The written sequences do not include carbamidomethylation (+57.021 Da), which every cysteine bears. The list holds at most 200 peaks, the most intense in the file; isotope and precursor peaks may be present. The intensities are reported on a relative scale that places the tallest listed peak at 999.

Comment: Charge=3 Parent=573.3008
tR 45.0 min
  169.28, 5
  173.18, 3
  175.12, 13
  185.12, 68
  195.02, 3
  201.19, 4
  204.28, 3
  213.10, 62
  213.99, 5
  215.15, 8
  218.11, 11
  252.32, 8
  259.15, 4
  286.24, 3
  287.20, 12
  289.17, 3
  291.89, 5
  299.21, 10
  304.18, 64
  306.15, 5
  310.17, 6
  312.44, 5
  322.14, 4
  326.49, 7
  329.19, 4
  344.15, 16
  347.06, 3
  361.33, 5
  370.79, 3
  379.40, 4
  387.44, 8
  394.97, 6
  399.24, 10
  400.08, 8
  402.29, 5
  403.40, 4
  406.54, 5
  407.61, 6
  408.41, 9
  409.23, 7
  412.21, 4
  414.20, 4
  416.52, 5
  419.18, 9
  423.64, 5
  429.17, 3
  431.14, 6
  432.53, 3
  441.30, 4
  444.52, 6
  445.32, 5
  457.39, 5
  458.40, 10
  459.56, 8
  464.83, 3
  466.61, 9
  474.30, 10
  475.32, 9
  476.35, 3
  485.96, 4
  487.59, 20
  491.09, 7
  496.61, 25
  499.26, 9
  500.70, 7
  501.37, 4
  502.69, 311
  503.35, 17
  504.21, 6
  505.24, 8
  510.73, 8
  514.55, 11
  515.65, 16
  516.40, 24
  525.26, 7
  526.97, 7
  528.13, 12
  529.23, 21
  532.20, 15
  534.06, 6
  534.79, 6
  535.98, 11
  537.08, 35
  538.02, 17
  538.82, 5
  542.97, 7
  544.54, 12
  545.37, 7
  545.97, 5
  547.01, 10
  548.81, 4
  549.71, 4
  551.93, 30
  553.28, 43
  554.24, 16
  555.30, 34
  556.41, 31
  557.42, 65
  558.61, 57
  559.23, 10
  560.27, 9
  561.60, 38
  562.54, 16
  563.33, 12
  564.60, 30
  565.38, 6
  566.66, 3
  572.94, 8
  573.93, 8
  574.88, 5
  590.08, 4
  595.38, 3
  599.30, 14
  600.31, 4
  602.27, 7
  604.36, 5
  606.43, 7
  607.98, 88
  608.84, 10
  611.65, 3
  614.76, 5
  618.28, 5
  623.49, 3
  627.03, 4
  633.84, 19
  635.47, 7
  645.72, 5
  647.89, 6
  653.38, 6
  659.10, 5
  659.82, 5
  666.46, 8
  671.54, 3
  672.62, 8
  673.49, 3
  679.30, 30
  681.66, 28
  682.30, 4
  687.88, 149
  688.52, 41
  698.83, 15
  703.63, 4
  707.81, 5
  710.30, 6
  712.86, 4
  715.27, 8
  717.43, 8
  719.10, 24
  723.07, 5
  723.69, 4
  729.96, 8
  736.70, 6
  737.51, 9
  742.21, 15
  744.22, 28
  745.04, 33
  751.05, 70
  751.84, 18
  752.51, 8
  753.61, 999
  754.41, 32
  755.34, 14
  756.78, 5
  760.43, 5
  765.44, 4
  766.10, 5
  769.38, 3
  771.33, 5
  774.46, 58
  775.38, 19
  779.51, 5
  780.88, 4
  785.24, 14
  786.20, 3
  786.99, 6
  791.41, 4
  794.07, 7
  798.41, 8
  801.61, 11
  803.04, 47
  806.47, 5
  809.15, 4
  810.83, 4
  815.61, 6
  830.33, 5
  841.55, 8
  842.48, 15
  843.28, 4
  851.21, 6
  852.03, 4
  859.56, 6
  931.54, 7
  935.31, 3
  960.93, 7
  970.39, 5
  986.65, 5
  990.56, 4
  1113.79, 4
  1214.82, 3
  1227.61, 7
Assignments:
- 557.42: y9^2
- 607.98: y10^2 +T
- 687.88: y11^2 +C
- 753.61: y12^2 +M
- 502.69: y12^3
- 803.04: y13^2 +V
- 213.10: b2 +LV
- 185.12: a2
Likeliest peptide: LVMCTGQIYHILNR (0.99)
Formula: C75H124N22O20S2
Monoisotopic mass: 1716.8804 Da
Mass error: +0.1 ppm
Bonds covered: 5 of 13
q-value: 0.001
Protein's organism: Trypanosoma brucei

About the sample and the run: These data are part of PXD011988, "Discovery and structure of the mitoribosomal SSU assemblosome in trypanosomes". This sample is of Trypanosoma brucei brucei TREU927 origin. Recorded for this sample: strain: TREU927; material: affinity-purified mitoribosomal small subunit assembly intermediate. Proteolytic enzyme: trypsin. Spectrometer: LTQ Orbitrap Elite. MS2 resolution: low (0.5 m/z tolerance).